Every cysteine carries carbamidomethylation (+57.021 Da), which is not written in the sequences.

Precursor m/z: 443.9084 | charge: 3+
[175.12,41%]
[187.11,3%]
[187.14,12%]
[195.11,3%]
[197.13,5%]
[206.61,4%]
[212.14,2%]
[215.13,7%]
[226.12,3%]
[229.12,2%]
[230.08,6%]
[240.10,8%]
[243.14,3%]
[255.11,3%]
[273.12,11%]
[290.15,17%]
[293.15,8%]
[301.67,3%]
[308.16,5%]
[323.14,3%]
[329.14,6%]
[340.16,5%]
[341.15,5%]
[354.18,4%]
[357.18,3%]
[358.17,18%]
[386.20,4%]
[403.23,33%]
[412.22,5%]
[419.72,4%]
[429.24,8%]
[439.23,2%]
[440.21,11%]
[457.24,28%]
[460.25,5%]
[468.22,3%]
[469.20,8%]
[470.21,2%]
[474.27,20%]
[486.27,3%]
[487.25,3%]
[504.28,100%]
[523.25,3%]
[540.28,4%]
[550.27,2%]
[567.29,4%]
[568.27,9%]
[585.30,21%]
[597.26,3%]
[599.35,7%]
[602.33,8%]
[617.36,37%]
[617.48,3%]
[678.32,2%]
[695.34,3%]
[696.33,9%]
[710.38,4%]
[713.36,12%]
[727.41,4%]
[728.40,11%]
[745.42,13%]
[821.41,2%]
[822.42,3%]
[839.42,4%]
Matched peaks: 175.12 [y1 +R] | 290.15 [y2 +D] | 403.23 [y3 +L] | 504.28 [y4 +T] | 617.36 [y5 +L] | 745.42 [y6 +Q] | 243.14 [b2 +KN] | 358.17 [b3 +D] | 457.24 [b4 +V] | 229.12 [b4++] | 585.30 [b5 +Q] | 293.15 [b5++] | 713.36 [b6 +Q] | 357.18 [b6++] | 273.12 [y2-NH3] | 386.20 [y3-NH3] | 486.27 [y4-H2O] | 487.25 [y4-NH3] | 599.35 [y5-H2O] | 727.41 [y6-H2O] | 728.40 [y6-NH3] | 226.12 [b2-NH3] | 340.16 [b3-H2O] | 341.15 [b3-NH3] | 439.23 [b4-H2O] | 440.21 [b4-NH3] | 567.29 [b5-H2O] | 568.27 [b5-NH3] | 695.34 [b6-H2O] | 696.33 [b6-NH3] | 429.24 [a4] | 230.08 [internal-ND] | 329.14 [internal-NDV]
Best match: KNDVQQLTLDR 99%
Modified residues: none; Calculated mass: 1328.7048 Da; Bond coverage: 9 of 10; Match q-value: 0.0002

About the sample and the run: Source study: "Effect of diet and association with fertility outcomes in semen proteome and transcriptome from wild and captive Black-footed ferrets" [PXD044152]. The sample was obtained from Mustela nigripes. Sample conditions: material: semen (pooled by diet group); method: C18 nanoLC 60 min, Orbitrap Exploris 480, data-dependent acquisition. Protein digestion was performed with trypsin.